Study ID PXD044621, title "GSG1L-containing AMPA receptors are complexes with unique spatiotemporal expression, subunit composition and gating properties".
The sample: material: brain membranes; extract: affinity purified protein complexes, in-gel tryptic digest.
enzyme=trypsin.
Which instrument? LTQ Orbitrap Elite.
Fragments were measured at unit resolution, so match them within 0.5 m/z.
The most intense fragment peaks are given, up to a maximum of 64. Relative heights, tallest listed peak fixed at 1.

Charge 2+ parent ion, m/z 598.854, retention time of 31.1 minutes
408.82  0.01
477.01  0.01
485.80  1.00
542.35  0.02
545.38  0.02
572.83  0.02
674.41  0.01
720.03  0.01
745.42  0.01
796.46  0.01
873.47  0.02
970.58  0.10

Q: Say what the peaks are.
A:
* 545.38 = y4+
* 970.58 = y9+
* 485.80 = y9++

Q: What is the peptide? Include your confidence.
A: IIPGAAEKIER
Posterior probability: 99%

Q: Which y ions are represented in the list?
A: y4 and y9.

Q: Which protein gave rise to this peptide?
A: Septin-2 (Septin2, Q91Y81), residues 67 to 77 (not unique: other genes encoding it, 1).

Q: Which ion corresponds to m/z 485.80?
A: Ion y9++ is the peak at m/z 485.80: the last 9 residues (PGAAEKIER), charge 2+.

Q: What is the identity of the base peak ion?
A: m/z 485.80 represents y9++, namely the last 9 residues (PGAAEKIER), charge 2+.